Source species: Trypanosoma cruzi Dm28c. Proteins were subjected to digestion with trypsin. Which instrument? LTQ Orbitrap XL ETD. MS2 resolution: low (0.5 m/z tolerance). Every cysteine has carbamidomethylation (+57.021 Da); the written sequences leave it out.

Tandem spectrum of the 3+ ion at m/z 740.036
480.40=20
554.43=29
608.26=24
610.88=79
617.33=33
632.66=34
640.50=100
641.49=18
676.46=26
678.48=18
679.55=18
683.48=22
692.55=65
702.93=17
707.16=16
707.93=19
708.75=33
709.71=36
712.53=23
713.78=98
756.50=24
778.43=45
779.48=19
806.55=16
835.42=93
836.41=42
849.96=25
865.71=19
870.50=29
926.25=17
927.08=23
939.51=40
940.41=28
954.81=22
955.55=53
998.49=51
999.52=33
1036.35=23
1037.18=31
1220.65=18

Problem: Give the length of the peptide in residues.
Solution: It has 21 residues.

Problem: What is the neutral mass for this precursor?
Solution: Computed: 2217.086 Da. Method: (m/z − 1.00728) × 3.

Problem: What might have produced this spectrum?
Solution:
  FEGHPDNAAPAIYGGIQLGYK (99%)

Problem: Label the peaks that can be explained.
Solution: {"480.40": "y4", "608.26": "y5 +Q", "778.43": "y7 +GI", "835.42": "y8 +G", "998.49": "y9 +Y", "640.50": "y12 2+ +PAI", "939.51": "b9", "554.43": "b11 2+ +PA", "1220.65": "b12 +I", "610.88": "b12 2+", "692.55": "b13 2+ +Y", "926.25": "b18 2+", "954.81": "b19 2+ +G", "683.48": "b13-H2O 2+", "779.48": "y7 isotope", "836.41": "y8 isotope", "940.41": "b9 isotope", "999.52": "y9 isotope"}

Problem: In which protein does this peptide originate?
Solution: Homoserine kinase (TCDM_02119, V5BMT3), residues 134 to 154.